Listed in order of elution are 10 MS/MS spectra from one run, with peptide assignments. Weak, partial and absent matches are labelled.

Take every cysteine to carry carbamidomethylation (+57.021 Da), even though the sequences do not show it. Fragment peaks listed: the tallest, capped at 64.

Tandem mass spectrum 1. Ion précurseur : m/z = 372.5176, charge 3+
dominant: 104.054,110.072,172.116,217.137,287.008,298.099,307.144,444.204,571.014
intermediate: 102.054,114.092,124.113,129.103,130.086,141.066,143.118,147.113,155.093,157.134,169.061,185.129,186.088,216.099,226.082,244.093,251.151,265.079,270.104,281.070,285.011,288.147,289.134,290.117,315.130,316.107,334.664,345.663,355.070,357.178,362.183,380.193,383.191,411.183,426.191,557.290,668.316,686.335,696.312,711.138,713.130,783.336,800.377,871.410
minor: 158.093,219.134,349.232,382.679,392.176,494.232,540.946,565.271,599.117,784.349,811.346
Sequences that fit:
  MIANELHCK [very high, 99%]
Interpreted peaks: imm. M 104.054 | a2 217.137 | imm. H 110.072 | y2 307.144 | y3 444.204 | HC internal 298.099 | y6 800.377 | AN internal 186.088 | IA-CO internal 157.134 | y4 557.290 | y5 686.335 | y1-H2O 129.103 | y7 871.410 | LH internal 251.151 | imm. E 102.054 | ELH internal 380.193 | ANE internal 315.130 | NE internal 244.093 | y2-H2O 289.134 | y2-NH3 290.117 | y5-H2O++ 334.664 | y1-NH3 130.086 | y5-H2O 668.316 | y1 147.113 | IA internal 185.129 | NE-CO internal 216.099 | HC-CO internal 270.104 | y6-NH3 783.336 | LHC internal 411.183 | NEL internal 357.178 | NE-H2O internal 226.082 | ELH-H2O internal 362.183 | y3-H2O 426.191 | y6-NH3++ 392.176 | AN-CO internal 158.093

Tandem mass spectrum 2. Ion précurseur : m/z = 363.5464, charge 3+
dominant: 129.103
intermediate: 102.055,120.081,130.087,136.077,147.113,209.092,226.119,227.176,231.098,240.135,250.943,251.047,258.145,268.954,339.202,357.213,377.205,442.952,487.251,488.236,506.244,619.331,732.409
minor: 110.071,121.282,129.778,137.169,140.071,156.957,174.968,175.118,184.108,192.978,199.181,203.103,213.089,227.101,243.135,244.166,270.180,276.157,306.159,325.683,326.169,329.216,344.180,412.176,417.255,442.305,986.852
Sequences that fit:
  IDKILETEK [very high, 99%]
Interpreted peaks: y1-H2O 129.103 | y1 147.113 | y5 619.331 | y3 377.205 | y1-NH3 130.087 | y6 732.409 | y2-H2O 258.145 | b3-H2O 339.202 | y4 506.244 | b3 357.213 | imm. E 102.055 | y4-H2O 488.236 | a3 329.216 | LET internal 344.180 | y2 276.157

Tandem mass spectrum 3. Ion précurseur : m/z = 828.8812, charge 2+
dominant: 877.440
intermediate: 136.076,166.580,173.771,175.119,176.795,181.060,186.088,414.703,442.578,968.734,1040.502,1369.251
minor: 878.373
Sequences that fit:
  GQSQSEYPIAEEYR [high, 90%]
Interpreted peaks: y7 877.440 | y8 1040.502 | b2 186.088 | imm. Y 136.076 | y1 175.119

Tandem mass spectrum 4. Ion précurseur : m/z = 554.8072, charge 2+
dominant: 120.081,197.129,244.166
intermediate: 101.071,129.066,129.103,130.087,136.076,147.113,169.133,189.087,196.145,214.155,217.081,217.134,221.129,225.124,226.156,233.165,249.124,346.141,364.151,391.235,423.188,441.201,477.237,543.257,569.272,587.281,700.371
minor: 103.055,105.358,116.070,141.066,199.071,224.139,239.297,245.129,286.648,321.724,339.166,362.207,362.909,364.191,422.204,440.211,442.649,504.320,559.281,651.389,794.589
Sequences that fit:
  QIDTFIFPK [very high, 99%]
Interpreted peaks: y2 244.166 | imm. F 120.081 | y3 391.235 | y1 147.113 | a2 214.155 | DTF-H2O internal 346.141 | y1-H2O 129.103 | y2-H2O 226.156 | DTF internal 364.151 | b5-H2O 587.281 | DT-CO internal 189.087 | b2-NH3 225.124 | TF internal 249.124 | y1-NH3 130.087 | b6-H2O 700.371 | FP-CO internal 217.134 | DT internal 217.081 | a1 101.071 | IDTF internal 477.237 | b4-NH3 441.201 | TF-CO internal 221.129 | y5 651.389 | DT-H2O internal 199.071 | b2-H2O 224.139 | b4-H2O 440.211 | FP internal 245.129 | b3-H2O 339.166 | TFI internal 362.207 | y4 504.320

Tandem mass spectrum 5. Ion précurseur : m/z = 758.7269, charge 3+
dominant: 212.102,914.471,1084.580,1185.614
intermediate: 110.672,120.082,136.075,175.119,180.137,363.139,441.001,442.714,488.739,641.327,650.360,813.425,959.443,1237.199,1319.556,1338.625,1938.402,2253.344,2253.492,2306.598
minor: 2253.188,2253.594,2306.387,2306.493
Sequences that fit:
  QHNINSPNAITGLTYFQSLR [high, 90%]
Interpreted peaks: y10 1185.614 | y7 914.471 | PN internal 212.102 | y9 1084.580 | y6 813.425 | y5 650.360 | imm. Y 136.075 | imm. F 120.082 | b9-NH3 959.443 | b3-NH3 363.139 | y1 175.119 | b9++ 488.739

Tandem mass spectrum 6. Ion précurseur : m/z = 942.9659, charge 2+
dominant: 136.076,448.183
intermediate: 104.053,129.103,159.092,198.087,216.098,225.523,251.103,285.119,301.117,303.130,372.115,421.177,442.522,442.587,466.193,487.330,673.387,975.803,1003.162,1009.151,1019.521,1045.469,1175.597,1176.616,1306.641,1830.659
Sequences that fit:
  YSNTLMGVNMTGENLLK [high, 90%]
Interpreted peaks: imm. Y 136.076 | b4-H2O 448.183 | y9 1019.521 | y11 1175.597 | SNT-H2O internal 285.119 | SNT internal 303.130 | b2 251.103 | y6 673.387 | y1-H2O 129.103 | NT-H2O internal 198.087 | b4 466.193 | y12 1306.641 | NT internal 216.098 | GEN internal 301.117 | imm. M 104.053 | y4 487.330

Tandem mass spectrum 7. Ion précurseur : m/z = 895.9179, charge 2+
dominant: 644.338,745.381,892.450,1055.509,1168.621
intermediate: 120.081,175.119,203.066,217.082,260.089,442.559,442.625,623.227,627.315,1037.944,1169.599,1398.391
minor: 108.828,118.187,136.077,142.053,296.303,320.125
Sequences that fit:
  TDSDGFLYFTPPTSSR [high, 90%]
Interpreted peaks: y9 1055.509 | y6 644.338 | y8 892.450 | y10 1168.621 | y7 745.381 | imm. F 120.081 | y6-NH3 627.315 | b2 217.082 | b6 623.227 | SDG internal 260.089 | y1 175.119 | DS internal 203.066 | imm. Y 136.077 | DGF internal 320.125

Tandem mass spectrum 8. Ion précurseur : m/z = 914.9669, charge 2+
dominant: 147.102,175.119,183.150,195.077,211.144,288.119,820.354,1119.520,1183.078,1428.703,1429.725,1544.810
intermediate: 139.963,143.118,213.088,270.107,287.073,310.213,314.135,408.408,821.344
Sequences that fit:
  ETGIPIVWIGSNNGTDR [high, 90%]
Interpreted peaks: y8 820.354 | y10 1119.520 | b3 288.119 | y1 175.119 | PIV internal 310.213 | b3-H2O 270.107 | b2-H2O 213.088

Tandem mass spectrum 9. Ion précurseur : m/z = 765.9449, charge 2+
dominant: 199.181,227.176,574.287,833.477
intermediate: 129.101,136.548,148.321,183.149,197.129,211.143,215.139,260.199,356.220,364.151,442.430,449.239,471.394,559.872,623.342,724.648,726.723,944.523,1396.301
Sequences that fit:
  LLELTQPIFTDIK [high, 90%]
Interpreted peaks: a2 199.181 | y7 833.477 | b2 227.176 | PIFTD internal 574.287 | LT internal 215.139 | b3 356.220 | PI-CO internal 183.149 | y5 623.342 | y1-H2O 129.101 | y8-NH3 944.523 | FTD internal 364.151 | PI internal 211.143 | LT-H2O internal 197.129 | y2 260.199

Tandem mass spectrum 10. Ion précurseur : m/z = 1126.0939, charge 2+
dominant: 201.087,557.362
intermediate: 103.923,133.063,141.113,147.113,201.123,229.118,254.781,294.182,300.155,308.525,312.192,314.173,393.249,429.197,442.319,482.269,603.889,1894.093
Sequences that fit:
  DIAELSIAEGSGSYTSIPLTVK [low, 60%]
Interpreted peaks: y5 557.362 | AE internal 201.087 | b2 229.118 | b3 300.155 | b4 429.197 | PLT internal 312.192 | IAE internal 314.173 | PLT-H2O internal 294.182 | a2 201.123 | y1 147.113

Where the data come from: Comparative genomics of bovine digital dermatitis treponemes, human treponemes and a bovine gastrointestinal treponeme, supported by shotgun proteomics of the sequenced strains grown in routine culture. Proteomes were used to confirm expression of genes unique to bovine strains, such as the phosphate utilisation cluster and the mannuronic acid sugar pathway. Experimental condition: material: cell pellet. Proteolytic enzyme: trypsin. The measurements were made on Q Exactive.